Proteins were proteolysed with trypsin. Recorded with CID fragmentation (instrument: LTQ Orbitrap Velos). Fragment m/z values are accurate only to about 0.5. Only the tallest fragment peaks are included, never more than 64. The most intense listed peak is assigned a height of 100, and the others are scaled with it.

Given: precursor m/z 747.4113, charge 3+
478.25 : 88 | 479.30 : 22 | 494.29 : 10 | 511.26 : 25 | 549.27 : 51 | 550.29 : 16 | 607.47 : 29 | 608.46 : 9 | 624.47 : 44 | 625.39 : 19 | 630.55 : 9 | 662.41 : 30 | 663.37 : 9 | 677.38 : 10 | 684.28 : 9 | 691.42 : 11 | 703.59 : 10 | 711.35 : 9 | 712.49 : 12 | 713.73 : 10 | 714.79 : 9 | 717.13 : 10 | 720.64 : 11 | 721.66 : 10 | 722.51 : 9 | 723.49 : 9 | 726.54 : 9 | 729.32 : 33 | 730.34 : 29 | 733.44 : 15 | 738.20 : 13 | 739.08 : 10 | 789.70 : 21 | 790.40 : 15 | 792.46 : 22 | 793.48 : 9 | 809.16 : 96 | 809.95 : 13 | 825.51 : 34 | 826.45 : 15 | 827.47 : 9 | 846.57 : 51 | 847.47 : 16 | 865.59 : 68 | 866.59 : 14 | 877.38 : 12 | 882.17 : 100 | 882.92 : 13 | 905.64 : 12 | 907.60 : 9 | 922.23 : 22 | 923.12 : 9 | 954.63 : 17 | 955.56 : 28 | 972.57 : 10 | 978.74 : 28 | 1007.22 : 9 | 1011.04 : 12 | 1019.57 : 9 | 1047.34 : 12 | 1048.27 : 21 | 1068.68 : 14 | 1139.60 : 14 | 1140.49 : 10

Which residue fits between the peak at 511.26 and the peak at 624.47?
With a residue mass of 113.08, leucine or isoleucine (L/I) matches the gap of 113.21.

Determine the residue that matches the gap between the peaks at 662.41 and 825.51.
gap=163.10; residue=tyrosine (Y); residue mass=163.06

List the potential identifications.
  ANVLLLPTSYTLEYLAPAYK, probability 0.99

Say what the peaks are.
- 882.17: b16^2+
- 809.16: y14^2+
- 478.25: y4
- 865.59: y15^2+
- 846.57: b15^2+
- 549.27: y5
- 624.47: b6
- 825.51: y7
- 662.41: y6
- 978.74: y17^2+
- 511.26: b5
- 479.30: y4 M+1
- 922.23: y16^2+
- 625.39: b6 M+1
- 954.63: y8
- 550.29: y5 M+1
- 826.45: y7 M+1
- 494.29: b5-NH3
- 663.37: y6 M+1

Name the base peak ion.
m/z: 882.17 | Ion: b16^2+ | Description: the first 16 residues (ANVLLLPTSYTLEYLA), charge 2+

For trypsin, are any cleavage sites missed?
None present.

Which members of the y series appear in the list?
y4, y5, y6, y7, y8, y14, y15, y16 and y17.

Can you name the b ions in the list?
b5, b6, b15 and b16.